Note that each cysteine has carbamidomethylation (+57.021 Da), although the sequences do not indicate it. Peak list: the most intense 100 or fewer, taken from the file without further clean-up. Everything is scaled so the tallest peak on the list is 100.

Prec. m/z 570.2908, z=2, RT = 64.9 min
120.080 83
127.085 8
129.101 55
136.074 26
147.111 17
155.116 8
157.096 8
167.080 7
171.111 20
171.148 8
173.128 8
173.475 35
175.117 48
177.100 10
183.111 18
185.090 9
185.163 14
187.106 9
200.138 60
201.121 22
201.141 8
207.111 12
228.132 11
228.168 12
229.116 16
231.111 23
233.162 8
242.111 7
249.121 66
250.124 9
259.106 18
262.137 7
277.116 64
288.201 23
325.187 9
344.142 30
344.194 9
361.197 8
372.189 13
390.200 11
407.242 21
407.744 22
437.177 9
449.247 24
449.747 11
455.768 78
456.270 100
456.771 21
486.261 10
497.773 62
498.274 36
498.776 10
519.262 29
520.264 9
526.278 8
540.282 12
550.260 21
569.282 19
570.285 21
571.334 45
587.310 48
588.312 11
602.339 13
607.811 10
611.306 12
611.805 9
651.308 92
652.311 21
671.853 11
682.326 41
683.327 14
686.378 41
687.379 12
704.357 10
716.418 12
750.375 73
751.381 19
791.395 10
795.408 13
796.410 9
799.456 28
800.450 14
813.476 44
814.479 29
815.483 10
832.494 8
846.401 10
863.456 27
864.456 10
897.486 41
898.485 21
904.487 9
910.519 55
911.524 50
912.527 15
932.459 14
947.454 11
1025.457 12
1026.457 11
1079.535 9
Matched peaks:
- 120.08: immonium F
- 175.12: y_1
- 249.12: a_2
- 250.12: a_2 iso1
- 259.11: b_2-H2O
- 277.12: b_2
- 372.19: b_3-H2O
- 390.20: b_3
- 437.18: y_3
- 486.26: y_4-CH4SO
- 550.26: y_4
- 570.29: precursor²⁺
- 587.31: y_5-CH4SO
- 588.31: y_5-CH4SO iso1
- 651.31: y_5
- 652.31: y_5 iso1
- 686.38: y_6-CH4SO
- 687.38: y_6-CH4SO iso1
- 750.38: y_6
- 751.38: y_6 iso1
- 799.46: y_7-CH4SO
- 863.46: y_7
- 864.46: y_7 iso1
- 947.45: b_8-H2O
ID: EFIVTLM(+15.99)DR (very strong, 99%)
PTMs: oxidation on M7; Calculated monoisotopic mass: 1138.5692 Da; Bond coverage: 6 of 8; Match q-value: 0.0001; Measured neutral mass: 1138.567 Da; Residues whose order the peaks leave open: E1-F2, M7-D8
Probable second peptide in the scan: LDDLYGTWR [z=2] - b_2 229.12, b_3 344.14, y_2 361.20, y_4 519.26, y_5 682.33, y_6 795.41, y_8 1025.46

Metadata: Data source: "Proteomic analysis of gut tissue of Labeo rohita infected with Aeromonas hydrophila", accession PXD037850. The sample is from Labeo rohita. Sample details: material: intestine tissue; treatment: vehicle (PBS injection); time: 48 hours post infection. Digest: trypsin. Mass spectrometer Orbitrap Fusion, fragmentation HCD.